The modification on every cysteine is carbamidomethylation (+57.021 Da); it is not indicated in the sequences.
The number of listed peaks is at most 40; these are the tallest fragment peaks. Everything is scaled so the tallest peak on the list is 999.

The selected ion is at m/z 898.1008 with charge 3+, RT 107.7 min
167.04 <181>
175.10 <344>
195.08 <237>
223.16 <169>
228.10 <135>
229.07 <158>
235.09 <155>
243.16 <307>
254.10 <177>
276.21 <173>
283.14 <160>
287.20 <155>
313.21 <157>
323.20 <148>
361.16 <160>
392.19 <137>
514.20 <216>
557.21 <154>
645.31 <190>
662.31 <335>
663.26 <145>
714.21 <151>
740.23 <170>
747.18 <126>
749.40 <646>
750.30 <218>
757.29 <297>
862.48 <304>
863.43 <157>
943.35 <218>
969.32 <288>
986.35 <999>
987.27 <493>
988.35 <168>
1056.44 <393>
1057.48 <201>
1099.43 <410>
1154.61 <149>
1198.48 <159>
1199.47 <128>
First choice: [Carbamyl]-ARNEQDGGDLVYFQGHISPGVYAR (confidence 80%) / another sequence or form (confidence 20%)
Peak identities: 175.10 [y1]; 228.10 [y2-H2O]; 229.07 [y2-NH3]; 243.16 [a2]; 254.10 [b2-NH3]; 283.14 [y5(2+)]; 392.19 [y3-NH3]; 514.20 [b4]; 645.31 [y6-NH3]; 662.31 [y6]; 663.26 [y6 iso1]; 740.23 [b6-NH3]; 749.40 [y7]; 750.30 [y7 iso1]; 757.29 [b6]; 862.48 [y8]; 863.43 [y8 iso1]; 969.32 [b9-NH3]; 986.35 [b9]; 987.27 [b9 iso1]; 1056.44 [y10]; 1057.48 [y10 iso1]; 1099.43 [b10]; 1154.61 [y21(2+)]; 1198.48 [b11]; 1199.47 [b11 iso1]

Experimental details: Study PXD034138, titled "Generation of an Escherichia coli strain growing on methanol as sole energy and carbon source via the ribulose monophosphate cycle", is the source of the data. The analysed material came from Escherichia coli. The sample: material: cells. The protease used was trypsin. What were the spectra measured on? Orbitrap Fusion Lumos. Fragment masses are of low resolution, good to about 0.5 m/z.